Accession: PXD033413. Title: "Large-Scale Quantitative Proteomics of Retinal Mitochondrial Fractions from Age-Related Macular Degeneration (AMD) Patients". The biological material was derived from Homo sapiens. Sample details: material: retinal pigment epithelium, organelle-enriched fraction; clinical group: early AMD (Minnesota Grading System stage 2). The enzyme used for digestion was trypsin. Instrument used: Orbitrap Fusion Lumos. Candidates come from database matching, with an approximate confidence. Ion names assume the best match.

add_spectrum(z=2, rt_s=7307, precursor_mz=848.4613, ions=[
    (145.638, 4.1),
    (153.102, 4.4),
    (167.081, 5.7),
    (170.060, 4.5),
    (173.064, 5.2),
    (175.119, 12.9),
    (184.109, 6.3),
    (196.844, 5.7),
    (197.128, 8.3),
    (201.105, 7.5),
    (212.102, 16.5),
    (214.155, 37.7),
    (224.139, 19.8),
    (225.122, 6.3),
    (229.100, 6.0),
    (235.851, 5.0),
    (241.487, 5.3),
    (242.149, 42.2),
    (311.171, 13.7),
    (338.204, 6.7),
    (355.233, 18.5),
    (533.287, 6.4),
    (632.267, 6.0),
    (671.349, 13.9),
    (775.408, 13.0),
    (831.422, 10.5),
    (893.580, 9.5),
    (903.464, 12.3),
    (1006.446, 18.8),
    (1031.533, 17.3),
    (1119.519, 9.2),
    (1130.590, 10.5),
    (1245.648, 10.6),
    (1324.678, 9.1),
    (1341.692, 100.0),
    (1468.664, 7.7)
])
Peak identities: y1 = 175.119, y4 = 533.287, y6 = 775.408, y7 = 903.464, y8 = 1031.533, y9 = 1130.590, y11 = 1341.692, y11++ = 671.349, b2 = 242.149, b3 = 355.233, y11-NH3 = 1324.678, b2-H2O = 224.139, b2-NH3 = 225.122, b3-NH3 = 338.204, a2 = 214.155, PN-CO internal = 184.109, PN internal = 212.102, PNV internal = 311.171
Top hit: QLIPNVQQLEMNLR (confident, 99%)
Formula: C73H126N22O22S
Calculated monoisotopic mass: 1694.9138 Da
Precursor mass error: -3.4 ppm
Bond coverage: 8 of 13
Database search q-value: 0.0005
Precursor neutral mass: 1694.908 Da
Cleavage: one end was not made by the enzyme
Order taken from the database: Q1-L2, P4-N5, L9-E10, M11-L13